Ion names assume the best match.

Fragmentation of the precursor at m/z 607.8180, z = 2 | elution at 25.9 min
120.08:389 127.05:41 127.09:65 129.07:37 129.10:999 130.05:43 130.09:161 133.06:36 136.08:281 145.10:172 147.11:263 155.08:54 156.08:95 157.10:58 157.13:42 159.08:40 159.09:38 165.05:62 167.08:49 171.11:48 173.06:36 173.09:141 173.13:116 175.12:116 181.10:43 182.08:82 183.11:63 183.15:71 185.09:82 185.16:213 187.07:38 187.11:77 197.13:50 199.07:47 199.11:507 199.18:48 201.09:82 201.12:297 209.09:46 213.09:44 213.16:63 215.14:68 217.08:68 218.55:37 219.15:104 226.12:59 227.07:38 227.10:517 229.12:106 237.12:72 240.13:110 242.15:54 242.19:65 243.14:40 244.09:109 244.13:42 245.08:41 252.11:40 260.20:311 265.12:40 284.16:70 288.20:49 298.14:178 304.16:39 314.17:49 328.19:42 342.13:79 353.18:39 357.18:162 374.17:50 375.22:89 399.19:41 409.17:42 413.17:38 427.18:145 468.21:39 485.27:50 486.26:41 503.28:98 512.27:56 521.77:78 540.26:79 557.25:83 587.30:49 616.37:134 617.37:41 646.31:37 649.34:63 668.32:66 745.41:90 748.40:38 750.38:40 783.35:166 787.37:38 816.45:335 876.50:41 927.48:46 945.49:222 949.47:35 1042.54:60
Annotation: 147.11 -> y1 +K; 260.20 -> y2 +I; 375.22 -> y3 +D; 503.28 -> y4 +Q; 616.37 -> y5 +L; 745.41 -> y6 +E; 816.45 -> y7 +A; 945.49 -> y8 +E; 1042.54 -> y9 +P; 521.77 -> y9^2; 173.09 -> b2 +AT; 399.19 -> b4 +PE; 129.10 -> y1-18; 130.09 -> y1-17; 242.19 -> y2-18; 485.27 -> y4-18; 486.26 -> y4-17; 927.48 -> y8-18; 155.08 -> b2-18; 145.10 -> a2; 242.15 -> a3; 298.14 -> int. PEA; 314.17 -> int. AEL; 357.18 -> int. LQD; 427.18 -> int. PEAE; 540.26 -> int. PEAEL; 668.32 -> int. PEAELQ
Top hit: ATPEAELQDIK
Confidence in the match: 0.99
PTMs: none
Molecular formula: C52H87N13O20
Mass error: +2.0 ppm
Bonds covered: 9 of 10
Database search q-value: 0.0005
Observed mass: 1213.621 Da
Stretches of unproven order: A1-T2

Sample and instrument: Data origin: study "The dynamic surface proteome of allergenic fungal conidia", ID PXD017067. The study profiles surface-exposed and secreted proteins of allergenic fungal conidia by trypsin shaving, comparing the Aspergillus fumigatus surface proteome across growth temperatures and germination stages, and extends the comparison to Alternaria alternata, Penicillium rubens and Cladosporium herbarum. Conditions of this sample: organism: Alternaria alternata; material: resting conidia. Proteins were subjected to digestion with trypsin. Instrument | Q Exactive.